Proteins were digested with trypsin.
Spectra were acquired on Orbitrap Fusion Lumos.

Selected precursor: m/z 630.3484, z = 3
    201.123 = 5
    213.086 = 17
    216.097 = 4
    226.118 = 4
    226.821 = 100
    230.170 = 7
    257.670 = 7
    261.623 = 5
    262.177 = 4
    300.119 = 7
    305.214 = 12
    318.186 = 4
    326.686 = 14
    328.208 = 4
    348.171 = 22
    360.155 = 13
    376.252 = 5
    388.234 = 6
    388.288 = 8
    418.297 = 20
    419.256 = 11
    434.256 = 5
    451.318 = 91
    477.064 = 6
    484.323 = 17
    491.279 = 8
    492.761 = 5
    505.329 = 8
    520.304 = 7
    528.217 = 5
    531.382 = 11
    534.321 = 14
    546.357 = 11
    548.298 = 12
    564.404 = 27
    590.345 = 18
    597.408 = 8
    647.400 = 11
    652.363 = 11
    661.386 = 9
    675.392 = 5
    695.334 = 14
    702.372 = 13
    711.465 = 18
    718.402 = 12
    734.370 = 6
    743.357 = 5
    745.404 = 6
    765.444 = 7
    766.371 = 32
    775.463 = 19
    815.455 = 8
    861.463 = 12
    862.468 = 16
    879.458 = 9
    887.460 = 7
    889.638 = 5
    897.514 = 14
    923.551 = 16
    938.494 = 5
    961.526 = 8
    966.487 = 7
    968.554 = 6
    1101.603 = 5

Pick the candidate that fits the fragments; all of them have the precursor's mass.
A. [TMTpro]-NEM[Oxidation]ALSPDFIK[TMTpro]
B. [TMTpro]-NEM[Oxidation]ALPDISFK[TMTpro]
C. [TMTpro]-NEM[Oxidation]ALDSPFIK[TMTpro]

Option A. Matches among the b and y ions: 10 for A, 6 for B and 8 for C.

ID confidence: 0.99
Ion assignments:
* 300.12 = internal SPD
* 305.21 = tag ion
* 360.16 = internal PDF
* 419.26 = b1
* 451.32 = y1
* 520.30 = a2
* 548.30 = b2
* 564.40 = y2
* 695.33 = b3
* 702.37 = b4-CH4SO
* 711.47 = y3
* 766.37 = b4
* 815.46 = b5-CH4SO
* 879.46 = b5
* 923.55 = y5
* 938.49 = a6
* 966.49 = b6